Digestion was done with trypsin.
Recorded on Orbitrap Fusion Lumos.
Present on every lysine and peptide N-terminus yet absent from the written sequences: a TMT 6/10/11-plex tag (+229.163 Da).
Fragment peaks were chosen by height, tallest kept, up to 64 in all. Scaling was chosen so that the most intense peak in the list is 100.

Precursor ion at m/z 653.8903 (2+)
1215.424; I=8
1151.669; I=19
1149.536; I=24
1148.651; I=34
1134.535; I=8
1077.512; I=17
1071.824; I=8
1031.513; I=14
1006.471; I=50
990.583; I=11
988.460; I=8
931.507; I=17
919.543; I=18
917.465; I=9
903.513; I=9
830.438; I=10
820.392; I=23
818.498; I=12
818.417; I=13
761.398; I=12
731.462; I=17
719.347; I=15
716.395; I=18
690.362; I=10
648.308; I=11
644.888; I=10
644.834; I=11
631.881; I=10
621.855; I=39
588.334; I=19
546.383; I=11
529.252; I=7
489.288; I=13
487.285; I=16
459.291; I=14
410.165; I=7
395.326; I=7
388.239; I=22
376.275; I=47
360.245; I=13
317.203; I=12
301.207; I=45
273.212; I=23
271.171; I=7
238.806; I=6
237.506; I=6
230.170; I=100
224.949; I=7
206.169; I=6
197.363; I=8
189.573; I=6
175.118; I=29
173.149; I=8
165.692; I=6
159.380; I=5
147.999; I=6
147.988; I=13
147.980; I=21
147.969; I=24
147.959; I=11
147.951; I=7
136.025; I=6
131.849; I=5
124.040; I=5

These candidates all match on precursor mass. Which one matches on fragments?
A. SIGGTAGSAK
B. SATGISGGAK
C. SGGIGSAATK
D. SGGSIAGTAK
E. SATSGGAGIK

E
How many b and y ions does each candidate match? 4 for A, 8 for B, 4 for C, 4 for D and 13 for E.

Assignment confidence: almost certain, 99%
Explained peaks:
ion	m/z
tag ion	230.170
y1	376.275
b2	388.239
y8	919.543
b9	931.507
y6	731.462
y9-NH3^2	487.285
b3	489.288
b8	818.417
a2	360.245
b1	317.203
y7	818.498
b7	761.398
y3	546.383
y9	990.583
p-H2O^2	644.888
b6	690.362
a9	903.513